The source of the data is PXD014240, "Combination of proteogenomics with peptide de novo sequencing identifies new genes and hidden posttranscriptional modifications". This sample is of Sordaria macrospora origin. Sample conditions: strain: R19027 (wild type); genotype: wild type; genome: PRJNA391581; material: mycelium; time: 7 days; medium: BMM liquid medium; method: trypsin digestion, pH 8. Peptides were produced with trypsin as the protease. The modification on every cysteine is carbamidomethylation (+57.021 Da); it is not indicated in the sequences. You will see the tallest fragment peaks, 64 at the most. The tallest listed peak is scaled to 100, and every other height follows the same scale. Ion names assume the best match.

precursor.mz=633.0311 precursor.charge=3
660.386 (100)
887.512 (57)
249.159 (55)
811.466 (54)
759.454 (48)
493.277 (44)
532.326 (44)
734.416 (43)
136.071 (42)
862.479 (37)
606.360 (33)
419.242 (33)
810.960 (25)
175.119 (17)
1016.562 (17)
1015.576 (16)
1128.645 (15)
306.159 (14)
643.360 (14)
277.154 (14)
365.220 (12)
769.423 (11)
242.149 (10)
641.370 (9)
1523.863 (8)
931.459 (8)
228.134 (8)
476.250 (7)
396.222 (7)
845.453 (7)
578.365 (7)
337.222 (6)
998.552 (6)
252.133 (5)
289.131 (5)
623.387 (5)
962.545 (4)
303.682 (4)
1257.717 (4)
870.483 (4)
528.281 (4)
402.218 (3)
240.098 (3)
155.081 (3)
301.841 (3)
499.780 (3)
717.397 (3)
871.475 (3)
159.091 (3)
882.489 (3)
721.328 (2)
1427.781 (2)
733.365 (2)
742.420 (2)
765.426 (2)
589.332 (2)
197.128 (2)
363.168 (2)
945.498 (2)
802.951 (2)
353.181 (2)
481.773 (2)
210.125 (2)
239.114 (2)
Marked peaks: 155.081 = int(PG); 175.119 = y1; 210.125 = y3²⁺; 228.134 = int(QV); 242.149 = int(LQ); 249.159 = a2; 252.133 = int(PPG); 277.154 = b2; 289.131 = y2-NH3; 306.159 = y2; 365.220 = int(PPGL); 396.222 = int(PGLQ); 402.218 = y3-NH3; 419.242 = y3; 493.277 = int(PPGLQ); 499.780 = y8-NH3²⁺; 528.281 = b5; 532.326 = y4; 606.360 = int(PPGLQL); 641.370 = b6; 643.360 = y5-NH3; 660.386 = y5; 742.420 = y6-NH3; 759.454 = y6; 769.423 = b7; 810.960 = y14²⁺; 870.483 = y7-NH3; 887.512 = y7; 998.552 = y8-NH3; 1015.576 = y8; 1128.645 = y9; 1523.863 = y13
Potential peptides:
#1 LYPPGLQLQQVQILMR (confidence 99%)
PTMs: none
Precursor mass error: +3.1 ppm
Intensity explained: 69%
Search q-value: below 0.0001
Species: Sordaria macrospora
Observed mass: 1896.071 Da
Order not shown by the fragments: L1-Y2, P4-G5